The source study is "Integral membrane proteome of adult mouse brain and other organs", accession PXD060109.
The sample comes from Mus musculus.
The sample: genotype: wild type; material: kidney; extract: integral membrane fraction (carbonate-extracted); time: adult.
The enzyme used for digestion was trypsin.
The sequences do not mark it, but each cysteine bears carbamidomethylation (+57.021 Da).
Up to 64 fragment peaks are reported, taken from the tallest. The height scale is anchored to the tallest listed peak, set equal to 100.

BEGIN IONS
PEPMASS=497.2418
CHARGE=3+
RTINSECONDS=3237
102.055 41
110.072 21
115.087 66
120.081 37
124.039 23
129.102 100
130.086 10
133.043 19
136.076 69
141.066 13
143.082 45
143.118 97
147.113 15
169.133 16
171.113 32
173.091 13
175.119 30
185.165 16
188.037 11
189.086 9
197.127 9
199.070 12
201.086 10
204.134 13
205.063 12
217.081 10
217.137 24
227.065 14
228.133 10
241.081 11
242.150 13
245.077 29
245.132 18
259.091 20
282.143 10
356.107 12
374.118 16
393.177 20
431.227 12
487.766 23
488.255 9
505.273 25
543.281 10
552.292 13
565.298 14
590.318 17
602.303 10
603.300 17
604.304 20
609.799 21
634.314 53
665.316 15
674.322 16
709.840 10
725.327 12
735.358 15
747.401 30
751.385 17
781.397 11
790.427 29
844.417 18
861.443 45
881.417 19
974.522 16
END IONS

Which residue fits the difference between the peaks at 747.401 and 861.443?
The spacing of 114.042 matches asparagine (N), whose residue mass is 114.043.

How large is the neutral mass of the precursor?
A neutral mass of 1488.704 Da follows from (m/z − 1.00728) × 3.

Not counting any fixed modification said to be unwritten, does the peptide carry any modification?
Nope.

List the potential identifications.
AAEDELNIESKDR
Estimated confidence: confident

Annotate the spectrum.
115.087: a2
634.314: y5
861.443: y7
143.082: b2
102.055: imm(E)
747.401: y6
175.119: y1
505.273: y4
487.766: y8²⁺
609.799: y10²⁺
844.417: y7-NH3
374.118: internal EDE
674.322: y11²⁺
974.522: y8
665.316: y11-H2O²⁺
552.292: y9²⁺
431.227: y7²⁺
356.107: internal EDE-H2O
543.281: y9-H2O²⁺
709.840: y12²⁺

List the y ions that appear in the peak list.
y1, y4, y5, y6, y7, y8, y9, y10, y11 and y12.